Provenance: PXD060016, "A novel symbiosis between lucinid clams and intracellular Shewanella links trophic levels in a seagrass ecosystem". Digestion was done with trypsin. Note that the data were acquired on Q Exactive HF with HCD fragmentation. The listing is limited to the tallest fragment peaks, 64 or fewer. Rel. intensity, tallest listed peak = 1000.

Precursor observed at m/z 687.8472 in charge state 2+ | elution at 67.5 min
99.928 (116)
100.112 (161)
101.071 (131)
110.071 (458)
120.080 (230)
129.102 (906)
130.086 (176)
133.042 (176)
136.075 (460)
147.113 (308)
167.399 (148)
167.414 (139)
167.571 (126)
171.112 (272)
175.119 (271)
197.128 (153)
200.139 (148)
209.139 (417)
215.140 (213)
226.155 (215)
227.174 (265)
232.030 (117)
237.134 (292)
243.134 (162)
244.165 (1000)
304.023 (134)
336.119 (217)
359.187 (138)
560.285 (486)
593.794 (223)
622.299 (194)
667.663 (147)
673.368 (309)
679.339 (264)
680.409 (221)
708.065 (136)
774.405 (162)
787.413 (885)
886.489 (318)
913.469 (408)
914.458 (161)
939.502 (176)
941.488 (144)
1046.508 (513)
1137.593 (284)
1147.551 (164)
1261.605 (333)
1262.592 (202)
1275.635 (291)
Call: IGGTC[Carbamidomethyl]VNLGC[Carbamidomethyl]VPK [0.50]; or LGGTC[Carbamidomethyl]VNLGC[Carbamidomethyl]VPK [0.50]
These differ only by I and L, which have the same mass.
Observed mass: 1373.680 Da
Explained peaks for the leading candidate: 147.113 y1 +K, 244.165 y2 +P, 560.285 y5 +GC[Carbamidomethyl]V, 673.368 y6 +L, 787.413 y7 +N, 886.489 y8 +V, 1046.508 y9 +C[Carbamidomethyl], 1147.551 y10 +T, 1261.605 y12 +GG, 171.112 b2 +IG, 129.102 y1-18, 130.086 y1-17, 226.155 y2-18, 593.794 y11-18(2+), 622.299 y12-18(2+), 200.139 a3, 679.339 p-17(2+), 197.128 internal VP, 133.042 immonium C(cam)